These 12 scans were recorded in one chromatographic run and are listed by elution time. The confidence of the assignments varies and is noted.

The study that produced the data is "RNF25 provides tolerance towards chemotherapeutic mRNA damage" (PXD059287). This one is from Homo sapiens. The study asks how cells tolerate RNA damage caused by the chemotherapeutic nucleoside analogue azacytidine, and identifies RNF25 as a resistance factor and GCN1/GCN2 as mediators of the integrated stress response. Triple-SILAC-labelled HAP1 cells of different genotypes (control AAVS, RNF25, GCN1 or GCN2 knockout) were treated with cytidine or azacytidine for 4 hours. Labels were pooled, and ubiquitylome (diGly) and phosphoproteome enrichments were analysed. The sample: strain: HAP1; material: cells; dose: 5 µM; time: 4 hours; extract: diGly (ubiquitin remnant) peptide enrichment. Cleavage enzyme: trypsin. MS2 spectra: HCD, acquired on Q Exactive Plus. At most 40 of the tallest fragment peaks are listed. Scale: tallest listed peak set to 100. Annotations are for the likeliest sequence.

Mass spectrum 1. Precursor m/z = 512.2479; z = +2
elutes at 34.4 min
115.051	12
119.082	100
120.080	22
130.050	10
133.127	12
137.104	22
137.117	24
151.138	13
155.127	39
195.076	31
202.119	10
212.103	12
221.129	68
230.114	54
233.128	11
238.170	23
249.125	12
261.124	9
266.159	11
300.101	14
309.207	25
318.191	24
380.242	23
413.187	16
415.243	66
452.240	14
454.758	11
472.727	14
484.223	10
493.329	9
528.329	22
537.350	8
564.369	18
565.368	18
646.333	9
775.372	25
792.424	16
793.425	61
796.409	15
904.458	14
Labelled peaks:
155.127  y1 +K(+8.01)
646.333  y5
775.372  y6 +E
249.125  b2 +TF
137.117  y1-H2O
266.159  y2-NH3
221.129  a2
120.080  imm. F
Putative peptide: TFEESFQK(+8.01) (prob. 60%); or something else (prob. 40%)

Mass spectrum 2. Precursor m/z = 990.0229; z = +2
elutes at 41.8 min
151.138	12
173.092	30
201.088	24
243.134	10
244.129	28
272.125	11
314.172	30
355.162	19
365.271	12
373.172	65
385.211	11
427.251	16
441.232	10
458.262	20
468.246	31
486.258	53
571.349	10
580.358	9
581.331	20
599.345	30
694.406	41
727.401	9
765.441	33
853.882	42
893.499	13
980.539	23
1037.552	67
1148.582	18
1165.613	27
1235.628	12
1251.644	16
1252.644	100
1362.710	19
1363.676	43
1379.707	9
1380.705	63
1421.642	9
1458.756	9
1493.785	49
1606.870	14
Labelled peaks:
151.138  y1 +K(+4.03)
365.271  y3 +TL
580.358  y5 +SQ
694.406  y7 +GG
765.441  y8 +A
893.499  y9 +Q
980.539  y10 +S
1037.552  y11 +G
1165.613  y12 +Q
1252.644  y13 +S
1380.705  y14 +Q
1493.785  y15 +L
1606.870  y16 +L
173.092  b2 +TA
244.129  b3 +A
373.172  b4 +E
486.258  b5 +L
599.345  b6 +L
727.401  b7 +Q
1148.582  y12-NH3
1235.628  y13-NH3
1363.676  y14-NH3
355.162  b4-H2O
468.246  b5-H2O
581.331  b6-H2O
458.262  a5
571.349  a6
201.088  internal-AE
243.134  internal-EL
272.125  internal-AAE
314.172  internal-AEL
385.211  internal-AAEL
Putative peptide: TAAELLQSQGSQAGGSQTLK(+4.03) (prob. 99%)

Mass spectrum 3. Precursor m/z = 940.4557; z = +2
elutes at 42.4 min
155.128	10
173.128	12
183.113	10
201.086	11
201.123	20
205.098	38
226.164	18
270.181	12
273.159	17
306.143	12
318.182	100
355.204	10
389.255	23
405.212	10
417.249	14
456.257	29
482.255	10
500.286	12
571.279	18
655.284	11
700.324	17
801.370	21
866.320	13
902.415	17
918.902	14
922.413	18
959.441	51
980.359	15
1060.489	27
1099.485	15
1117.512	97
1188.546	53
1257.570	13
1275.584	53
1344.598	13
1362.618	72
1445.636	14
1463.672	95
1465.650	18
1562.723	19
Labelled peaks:
155.128  y1 +K(+8.01)
226.164  y2 +A
355.204  y3 +E
456.257  y4 +T
571.279  y5 +D
700.324  y6 +E
801.370  y7 +T
902.415  y8 +T
959.441  y9 +G
1060.489  y10 +T
1117.512  y11 +G
1188.546  y12 +A
1275.584  y13 +S
1362.618  y14 +S
1463.672  y15 +T
1562.723  y16 +V
205.098  b2 +FG
318.182  b3 +I
417.249  b4 +V
1099.485  y11-H2O
1257.570  y13-H2O
1344.598  y14-H2O
1445.636  y15-H2O
500.286  b5-H2O
389.255  a4
173.128  internal-VT-CO
183.113  internal-VT-H2O
201.086  internal-EA
201.123  internal-VT
270.181  internal-GIV
Putative peptide: FGIVTSSAGTGTTEDTEAK(+8.01) (prob. 99%)

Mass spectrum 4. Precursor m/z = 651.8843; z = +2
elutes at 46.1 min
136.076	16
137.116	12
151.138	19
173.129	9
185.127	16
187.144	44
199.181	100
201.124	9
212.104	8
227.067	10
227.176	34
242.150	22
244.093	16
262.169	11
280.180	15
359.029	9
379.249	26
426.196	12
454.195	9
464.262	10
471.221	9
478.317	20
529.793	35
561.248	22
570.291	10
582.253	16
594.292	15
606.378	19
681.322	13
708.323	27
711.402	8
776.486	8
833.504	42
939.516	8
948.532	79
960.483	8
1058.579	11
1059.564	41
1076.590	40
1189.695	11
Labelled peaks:
151.138  y1 +K(+4.03)
280.180  y2 +E
379.249  y3 +V
478.317  y4 +V
606.378  y5 +Q
776.486  y7 +GL
833.504  y8 +G
948.532  y9 +D
1076.590  y10 +Q
227.176  b2 +IL
262.169  y2-H2O
1058.579  y10-H2O
1059.564  y10-NH3
529.793  y10-H2O^2
199.181  a2
242.150  internal-LQ
244.093  internal-QD
Putative peptide: ILQDGGLQVVEK(+4.03) (prob. 99%)

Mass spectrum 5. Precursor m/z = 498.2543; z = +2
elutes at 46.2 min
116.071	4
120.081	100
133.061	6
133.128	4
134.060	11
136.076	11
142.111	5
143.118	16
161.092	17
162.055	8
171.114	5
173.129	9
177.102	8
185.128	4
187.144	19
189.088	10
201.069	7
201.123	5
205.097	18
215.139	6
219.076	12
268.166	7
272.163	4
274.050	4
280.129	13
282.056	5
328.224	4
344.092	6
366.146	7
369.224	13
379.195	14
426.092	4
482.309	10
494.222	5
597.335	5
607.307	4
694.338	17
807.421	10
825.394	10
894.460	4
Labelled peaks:
379.195  y2 +C[+125.0477]K[+4.0251]
494.222  y3 +D
607.307  y4 +L
694.338  y5 +S
807.421  y6 +L
894.460  y7 +S
189.088  b2 +TS
133.128  y1-H2O
161.092  a2
Putative peptide: TSLSLDC[+125.0477]K[+4.0251] (prob. 90%)

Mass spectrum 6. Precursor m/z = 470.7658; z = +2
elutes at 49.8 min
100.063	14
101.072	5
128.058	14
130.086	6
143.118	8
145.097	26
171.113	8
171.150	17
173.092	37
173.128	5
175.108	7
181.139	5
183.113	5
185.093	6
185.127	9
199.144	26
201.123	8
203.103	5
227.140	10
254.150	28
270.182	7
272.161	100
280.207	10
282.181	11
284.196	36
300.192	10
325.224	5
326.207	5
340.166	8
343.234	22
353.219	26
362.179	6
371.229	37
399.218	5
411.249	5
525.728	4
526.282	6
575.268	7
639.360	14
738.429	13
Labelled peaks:
181.139  y1 +R(+6.02)
411.249  y3 +VM
639.360  y5 +LD
738.429  y6 +V
203.103  b2 +TT
185.093  b2-H2O
175.108  a2
Putative peptide: TTVLDVMR(+6.02) (prob. 90%)

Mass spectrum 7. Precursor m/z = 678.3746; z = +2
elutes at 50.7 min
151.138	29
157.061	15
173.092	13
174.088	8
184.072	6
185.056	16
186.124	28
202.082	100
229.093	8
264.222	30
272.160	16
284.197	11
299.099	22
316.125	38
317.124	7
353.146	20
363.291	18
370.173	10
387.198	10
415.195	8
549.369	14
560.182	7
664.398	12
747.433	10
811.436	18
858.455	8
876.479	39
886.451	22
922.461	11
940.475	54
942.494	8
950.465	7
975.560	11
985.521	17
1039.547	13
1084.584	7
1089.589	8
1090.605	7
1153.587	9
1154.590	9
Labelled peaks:
284.197  y2 +VR(+10.01)
886.451  y8
985.521  y9 +V
1084.584  y10 +V
173.092  b2 +TA
272.160  b3 +V
Putative peptide: TAVVVGTITDDVR(+10.01) (prob. 85%); or something else (prob. 15%)

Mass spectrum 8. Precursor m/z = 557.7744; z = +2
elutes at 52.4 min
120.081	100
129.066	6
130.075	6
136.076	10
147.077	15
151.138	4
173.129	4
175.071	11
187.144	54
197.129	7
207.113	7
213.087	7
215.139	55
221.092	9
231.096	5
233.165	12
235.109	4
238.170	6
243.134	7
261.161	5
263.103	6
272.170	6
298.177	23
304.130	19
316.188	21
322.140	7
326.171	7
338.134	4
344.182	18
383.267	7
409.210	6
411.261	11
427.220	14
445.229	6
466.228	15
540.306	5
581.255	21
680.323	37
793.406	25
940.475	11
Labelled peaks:
151.138  y1 +K[+4.0251]
238.170  y2 +S
466.228  y3 +C[+125.0477]
581.255  y4 +D
680.323  y5 +V
793.406  y6 +L
940.475  y7 +F
175.071  b2 +SS
322.140  b3 +F
304.130  b3-H2O
147.077  a2
207.113  internal-SF-CO
233.165  internal-FL-CO
235.109  internal-SF
261.161  internal-FL
120.081  imm. F
Putative peptide: SSFLVDC[+125.0477]SK[+4.0251] (prob. 90%)

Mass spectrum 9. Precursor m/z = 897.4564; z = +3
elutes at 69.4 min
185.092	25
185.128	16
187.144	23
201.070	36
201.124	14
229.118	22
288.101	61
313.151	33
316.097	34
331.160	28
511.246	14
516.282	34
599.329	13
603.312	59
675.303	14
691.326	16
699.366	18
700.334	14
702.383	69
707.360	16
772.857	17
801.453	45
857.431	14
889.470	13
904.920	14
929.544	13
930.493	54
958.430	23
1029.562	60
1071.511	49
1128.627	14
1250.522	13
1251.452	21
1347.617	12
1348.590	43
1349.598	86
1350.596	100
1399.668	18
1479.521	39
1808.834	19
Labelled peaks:
185.128  y1 +R(+10.01)
516.282  y4 +PAY
603.312  y5 +S
702.383  y6 +V
801.453  y7 +V
930.493  y8 +E
1029.562  y9 +V
1128.627  y10 +V
958.430  b9
1071.511  b10 +I
700.334  b14^2
691.326  b14-H2O^2
772.857  b15-H2O^2
185.092  internal-PS
201.124  internal-DI-CO
229.118  internal-DI
Putative peptide: TDGSFVVHDIPSGSYVVEVVSPAYR(+10.01) (prob. 90%)

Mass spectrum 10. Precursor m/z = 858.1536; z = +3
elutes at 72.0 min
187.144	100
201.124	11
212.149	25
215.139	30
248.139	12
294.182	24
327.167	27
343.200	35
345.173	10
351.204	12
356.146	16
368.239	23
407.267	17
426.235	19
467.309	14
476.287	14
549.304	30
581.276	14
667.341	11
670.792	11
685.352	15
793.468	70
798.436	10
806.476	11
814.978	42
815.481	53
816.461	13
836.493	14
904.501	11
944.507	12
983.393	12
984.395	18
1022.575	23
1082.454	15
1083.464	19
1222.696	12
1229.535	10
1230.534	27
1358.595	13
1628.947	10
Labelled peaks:
212.149  y2 +GK(+8.01)
368.239  y4 +GV
467.309  y5 +V
793.468  y8 +PTQ
1022.575  y10 +TQ
1222.696  y12 +SL
1628.947  y16
814.978  y16^2
944.507  b10
904.501  y9-NH3
327.167  b4-H2O
426.235  b5-H2O
685.352  b8-H2O
798.436  b9-H2O
187.144  internal-LT-CO
201.124  internal-TV
215.139  internal-LT
294.182  internal-PPV
343.200  internal-LTQ
407.267  internal-PPVL
815.481  y16^2 M+1
Putative peptide: TAATVTSALQPPVLSLTQPTQVGVGK(+8.01) (prob. 90%)

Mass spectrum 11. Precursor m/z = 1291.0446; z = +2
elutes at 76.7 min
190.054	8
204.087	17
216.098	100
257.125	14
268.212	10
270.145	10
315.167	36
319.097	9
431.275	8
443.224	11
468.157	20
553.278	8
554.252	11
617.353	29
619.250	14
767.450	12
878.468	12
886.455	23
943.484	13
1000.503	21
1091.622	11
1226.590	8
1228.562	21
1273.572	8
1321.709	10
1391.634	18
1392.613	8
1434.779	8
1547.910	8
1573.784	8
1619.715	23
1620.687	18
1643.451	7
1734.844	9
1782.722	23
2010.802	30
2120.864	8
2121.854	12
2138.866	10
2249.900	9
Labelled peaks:
268.212  y2 +LK[+8.0142]
431.275  y3 +Y
617.353  y4 +W
886.455  y7 +PGD
943.484  y8 +G
1000.503  y9 +G
1228.562  y10 +C[+125.0477]
1391.634  y11 +Y
1782.722  y13 +YC[+125.0477]
2010.802  y14 +C[+125.0477]
2138.866  y15 +Q
216.098  b2 +TN
315.167  b3 +V
443.224  b4 +Q
2120.864  y15-H2O
2121.854  y15-NH3
2249.900  y16-NH3
553.278  b5-H2O
554.252  b5-NH3
257.125  internal-QQ
619.250  internal-PGDWY
Putative peptide: TNVQQC[+125.0477]YC[+125.0477]YC[+125.0477]GGPGDWYLK[+8.0142] (prob. 90%)

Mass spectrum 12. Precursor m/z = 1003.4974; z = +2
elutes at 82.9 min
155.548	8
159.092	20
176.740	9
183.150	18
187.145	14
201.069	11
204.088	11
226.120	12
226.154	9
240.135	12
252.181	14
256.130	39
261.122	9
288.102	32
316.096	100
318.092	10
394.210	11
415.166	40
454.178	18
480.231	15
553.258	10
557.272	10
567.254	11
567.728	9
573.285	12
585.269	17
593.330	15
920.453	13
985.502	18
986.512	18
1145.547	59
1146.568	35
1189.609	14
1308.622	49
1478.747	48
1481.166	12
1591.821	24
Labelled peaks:
252.181  y2 +PK[+8.0142]
480.231  y3 +C[+125.0477]
593.330  y4 +L
920.453  y6 +C[+125.0477]V
1145.547  y8 +PQ
573.285  y8^2
1308.622  y9 +Y
1478.747  y11 +GI
1591.821  y12 +L
316.096  b2 +SC[+125.0477]
415.166  b3 +V
585.269  b5 +LG
567.254  b5-H2O
288.102  a2
226.120  internal-PQ
261.122  internal-YP
454.178  internal-PQC[+125.0477]
Putative peptide: SC[+125.0477]VLGIYPQC[+125.0477]VLC[+125.0477]PK[+8.0142] (prob. 90%)